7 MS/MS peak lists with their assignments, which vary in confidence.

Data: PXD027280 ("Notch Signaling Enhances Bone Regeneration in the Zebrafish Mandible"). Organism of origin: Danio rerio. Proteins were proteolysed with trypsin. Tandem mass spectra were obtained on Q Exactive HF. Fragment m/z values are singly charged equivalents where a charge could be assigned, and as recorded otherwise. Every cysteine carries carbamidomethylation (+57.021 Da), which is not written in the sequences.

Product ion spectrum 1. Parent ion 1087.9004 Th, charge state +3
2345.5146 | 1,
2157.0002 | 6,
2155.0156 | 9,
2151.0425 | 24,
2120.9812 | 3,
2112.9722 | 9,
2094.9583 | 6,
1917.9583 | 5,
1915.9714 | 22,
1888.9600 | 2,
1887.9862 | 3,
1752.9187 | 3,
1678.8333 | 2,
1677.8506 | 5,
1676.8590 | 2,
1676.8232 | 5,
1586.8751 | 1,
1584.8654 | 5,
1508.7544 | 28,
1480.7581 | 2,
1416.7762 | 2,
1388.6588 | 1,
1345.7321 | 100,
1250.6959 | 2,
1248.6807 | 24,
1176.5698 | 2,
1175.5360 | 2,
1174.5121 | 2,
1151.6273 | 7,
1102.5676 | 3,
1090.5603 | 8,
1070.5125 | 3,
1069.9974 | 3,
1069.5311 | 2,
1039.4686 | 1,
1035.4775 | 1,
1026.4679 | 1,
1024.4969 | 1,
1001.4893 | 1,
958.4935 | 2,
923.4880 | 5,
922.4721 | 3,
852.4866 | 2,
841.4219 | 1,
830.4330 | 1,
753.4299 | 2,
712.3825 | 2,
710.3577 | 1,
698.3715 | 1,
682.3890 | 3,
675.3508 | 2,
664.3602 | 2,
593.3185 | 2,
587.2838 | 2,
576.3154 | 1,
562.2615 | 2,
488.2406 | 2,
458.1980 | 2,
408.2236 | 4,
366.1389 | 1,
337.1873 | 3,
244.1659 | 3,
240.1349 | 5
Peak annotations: 244.1659: y2; 682.3890: y7; 753.4299: y8; 852.4866: y9; 1151.6273: y12; 576.3154: y12(2+); 1248.6807: y13; 1345.7321: y14; 1416.7762: y15; 1584.8654: y17; 1752.9187: y19; 922.4721: b10; 1090.5603: b12; 1508.7544: b16; 1676.8232: b18; 1915.9714: b21; 958.4935: b21(2+); 675.3508: b7-H2O; 710.3577: b15-H2O(2+); 1480.7581: a16; 1887.9862: a21; 240.1349: int APA; 337.1873: int PAPA; 408.2236: int PAPAA; 587.2838: int PAPSYA
Leading candidate: SRPSPAPASAPAPSYAPAPAAPPPMAVAPAAAQPK with an M+1 precursor
Match probability: 90%

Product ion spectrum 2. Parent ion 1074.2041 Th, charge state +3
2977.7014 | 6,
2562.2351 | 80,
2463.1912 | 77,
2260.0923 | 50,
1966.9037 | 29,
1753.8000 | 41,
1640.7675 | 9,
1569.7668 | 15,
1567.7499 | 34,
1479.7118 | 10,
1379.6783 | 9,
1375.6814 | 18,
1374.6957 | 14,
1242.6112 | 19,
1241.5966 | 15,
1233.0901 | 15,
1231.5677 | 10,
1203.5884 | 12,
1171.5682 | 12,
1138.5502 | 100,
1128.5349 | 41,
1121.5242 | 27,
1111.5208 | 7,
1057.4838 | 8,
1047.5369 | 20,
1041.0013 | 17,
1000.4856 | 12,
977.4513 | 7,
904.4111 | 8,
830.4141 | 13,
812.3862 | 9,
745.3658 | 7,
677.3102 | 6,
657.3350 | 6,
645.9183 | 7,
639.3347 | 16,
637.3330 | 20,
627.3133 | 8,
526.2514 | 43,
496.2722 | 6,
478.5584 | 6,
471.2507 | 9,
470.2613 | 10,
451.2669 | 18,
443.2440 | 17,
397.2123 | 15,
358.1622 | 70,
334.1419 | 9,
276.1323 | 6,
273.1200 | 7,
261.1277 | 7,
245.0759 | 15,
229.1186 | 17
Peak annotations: 451.2669: y3; 637.3330: y5; 1000.4856: y8; 1128.5349: y9; 1241.5966: y10; 1479.7118: y12; 1753.8000: y14; 1966.9037: y16; 1138.5502: y19(2+); 1231.5677: y21(2+); 229.1186: b2; 358.1622: b3; 471.2507: b4; 657.3350: b6; 1111.5208: y9-NH3; 639.3347: b6-H2O; 334.1419: int FDA
Leading candidate: LDEISVVGEPVLNVNCTHIQTFDADLYR with an M+3 precursor
Match probability: 95%

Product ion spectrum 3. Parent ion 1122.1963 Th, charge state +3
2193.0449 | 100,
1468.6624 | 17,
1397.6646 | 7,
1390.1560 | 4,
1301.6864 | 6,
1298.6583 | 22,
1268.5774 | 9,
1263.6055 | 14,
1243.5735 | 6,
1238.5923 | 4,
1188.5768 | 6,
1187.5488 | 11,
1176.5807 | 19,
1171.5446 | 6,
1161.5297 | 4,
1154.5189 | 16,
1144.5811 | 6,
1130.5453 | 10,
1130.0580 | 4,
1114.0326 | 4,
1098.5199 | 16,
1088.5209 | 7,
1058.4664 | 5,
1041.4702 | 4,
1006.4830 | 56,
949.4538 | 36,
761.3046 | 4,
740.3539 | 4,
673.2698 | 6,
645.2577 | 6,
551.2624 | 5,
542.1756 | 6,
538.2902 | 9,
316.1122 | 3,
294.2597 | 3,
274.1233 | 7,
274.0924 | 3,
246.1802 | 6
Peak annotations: 246.1802: y2; 538.2902: y4; 949.4538: y8; 1006.4830: y9; 1176.5807: y11; 1263.6055: y12; 2193.0449: y20; 673.2698: b6; 1171.5446: b11; 1268.5774: b12; 1088.5209: y20-NH3(2+); 542.1756: b5-H2O; 1154.5189: b11-NH3
Leading candidate: EEDGEILNSLAPPETTFEQSGLGPGQEYEVK with an M+1 precursor
Match probability: 85%

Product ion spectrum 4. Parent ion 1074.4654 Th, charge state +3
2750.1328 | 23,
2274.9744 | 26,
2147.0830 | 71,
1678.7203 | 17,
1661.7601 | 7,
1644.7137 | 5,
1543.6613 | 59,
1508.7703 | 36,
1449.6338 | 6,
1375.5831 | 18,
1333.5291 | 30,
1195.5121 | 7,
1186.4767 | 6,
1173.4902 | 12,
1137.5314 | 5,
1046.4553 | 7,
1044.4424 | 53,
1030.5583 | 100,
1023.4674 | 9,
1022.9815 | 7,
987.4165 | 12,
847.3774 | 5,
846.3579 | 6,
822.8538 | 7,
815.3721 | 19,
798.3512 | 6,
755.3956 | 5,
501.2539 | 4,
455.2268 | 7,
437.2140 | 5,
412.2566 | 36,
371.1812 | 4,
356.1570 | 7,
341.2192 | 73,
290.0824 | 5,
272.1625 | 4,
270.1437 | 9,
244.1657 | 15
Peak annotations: 244.1657: y2; 341.2192: y3; 412.2566: y4; 815.3721: y7; 987.4165: y9; 1044.4424: y10; 1173.4902: y11; 1333.5291: y12; 1543.6613: y14; 1644.7137: y15; 822.8538: y15(2+); 1678.7203: b15; 798.3512: y7-NH3; 356.1570: b4-H2O; 455.2268: b5-H2O; 2274.9744: b21-NH3; 1195.5121: b22-NH3(2+); 290.0824: int CE
Leading candidate: GQSTVSCLN[+0.9840]GKWEETPICEGGDQCDAPPK
Match probability: 90%

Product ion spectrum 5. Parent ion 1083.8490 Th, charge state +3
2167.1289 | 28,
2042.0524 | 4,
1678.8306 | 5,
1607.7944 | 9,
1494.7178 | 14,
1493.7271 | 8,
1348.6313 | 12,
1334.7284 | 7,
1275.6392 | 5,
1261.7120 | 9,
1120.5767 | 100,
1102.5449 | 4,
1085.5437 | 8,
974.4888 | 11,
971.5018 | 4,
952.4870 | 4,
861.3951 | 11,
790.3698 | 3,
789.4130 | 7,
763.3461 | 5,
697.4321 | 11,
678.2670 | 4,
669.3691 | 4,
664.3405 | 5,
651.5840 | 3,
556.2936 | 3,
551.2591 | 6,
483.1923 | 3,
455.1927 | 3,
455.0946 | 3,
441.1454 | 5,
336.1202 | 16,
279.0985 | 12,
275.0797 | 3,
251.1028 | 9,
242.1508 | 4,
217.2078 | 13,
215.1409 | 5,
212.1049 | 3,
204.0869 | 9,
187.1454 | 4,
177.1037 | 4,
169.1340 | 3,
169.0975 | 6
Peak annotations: 789.4130: y7; 952.4870: y8; 1120.5767: y10; 1494.7178: y13; 1607.7944: y14; 1678.8306: y15; 279.0985: b2; 336.1202: b3; 483.1923: b4; 763.3461: b7-H2O; 251.1028: a2; 455.1927: a4; 169.0975: int PA
Leading candidate: DYGFQGLIAQDSEFALCN[+0.9840]VPAYFSSHALK
Match probability: 75%
Lower-ranked matches: DYGFQGLIAQDSEFALCNVPAYFSSHALK with an M+1 precursor [15%]
The 1 Da shift has two readings: isotope or deamidation.

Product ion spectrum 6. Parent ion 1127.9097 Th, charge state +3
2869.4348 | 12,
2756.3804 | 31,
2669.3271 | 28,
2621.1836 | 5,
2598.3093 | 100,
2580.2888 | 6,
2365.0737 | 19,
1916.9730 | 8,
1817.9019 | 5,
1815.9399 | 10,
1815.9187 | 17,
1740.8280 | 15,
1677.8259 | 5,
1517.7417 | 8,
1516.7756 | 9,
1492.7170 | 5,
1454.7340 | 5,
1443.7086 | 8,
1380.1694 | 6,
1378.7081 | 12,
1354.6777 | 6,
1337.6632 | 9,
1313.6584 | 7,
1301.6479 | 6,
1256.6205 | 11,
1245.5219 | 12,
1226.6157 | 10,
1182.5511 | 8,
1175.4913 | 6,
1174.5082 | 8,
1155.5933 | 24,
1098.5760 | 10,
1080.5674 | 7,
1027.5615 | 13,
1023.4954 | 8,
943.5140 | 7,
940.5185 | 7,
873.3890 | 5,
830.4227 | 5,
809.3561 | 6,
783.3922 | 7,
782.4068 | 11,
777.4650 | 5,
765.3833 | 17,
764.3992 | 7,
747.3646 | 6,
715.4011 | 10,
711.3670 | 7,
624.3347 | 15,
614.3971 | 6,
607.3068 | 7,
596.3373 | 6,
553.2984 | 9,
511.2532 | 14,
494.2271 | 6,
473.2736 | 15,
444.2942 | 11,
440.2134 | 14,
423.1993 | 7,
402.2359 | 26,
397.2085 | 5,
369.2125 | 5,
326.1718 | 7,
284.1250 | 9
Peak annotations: 402.2359: y4; 473.2736: y5; 715.4011: y7; 830.4227: y8; 943.5140: y9; 1155.5933: y11; 1226.6157: y12; 1354.6777: y13; 1815.9187: y18; 1916.9730: y19; 2598.3093: y25; 2669.3271: y26; 2756.3804: y27; 1378.7081: y27(2+); 2869.4348: y28; 284.1250: b3; 397.2085: b4; 511.2532: b5; 624.3347: b6; 711.3670: b7; 782.4068: b8; 1337.6632: y13-NH3; 2580.2888: y25-H2O; 494.2271: b5-NH3; 607.3068: b6-NH3; 764.3992: b8-H2O; 765.3833: b8-NH3; 369.2125: a4; 596.3373: a6; 326.1718: int PDL; 440.2134: int PDLN; 553.2984: int PDLNL
Leading candidate: APDLNLSAPNLDIETPGAHVQAPDIDIEAPSAK with an M+2 precursor
Match probability: 99%

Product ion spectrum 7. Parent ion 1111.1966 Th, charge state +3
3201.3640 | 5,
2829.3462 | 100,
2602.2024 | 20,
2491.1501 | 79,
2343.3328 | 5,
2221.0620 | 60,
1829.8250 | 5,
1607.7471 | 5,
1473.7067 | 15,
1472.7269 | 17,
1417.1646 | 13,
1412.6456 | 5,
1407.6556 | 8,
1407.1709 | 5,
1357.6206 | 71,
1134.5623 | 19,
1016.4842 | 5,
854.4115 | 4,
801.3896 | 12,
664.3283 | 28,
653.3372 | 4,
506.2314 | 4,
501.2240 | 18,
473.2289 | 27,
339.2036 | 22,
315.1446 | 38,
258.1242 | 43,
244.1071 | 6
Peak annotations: 664.3283: y6; 801.3896: y7; 1357.6206: y12; 1607.7471: y14; 2491.1501: y22; 2829.3462: y25; 258.1242: b2; 315.1446: b3; 501.2240: b4; 1016.4842: y18-H2O(2+); 2602.2024: y23-NH3; 473.2289: a4; 244.1071: int WG; 339.2036: int PIQ
Leading candidate: AWGWPIQPNTEQNLSHLPAWSDHPVSQYA with an M+2 precursor
Match probability: 85%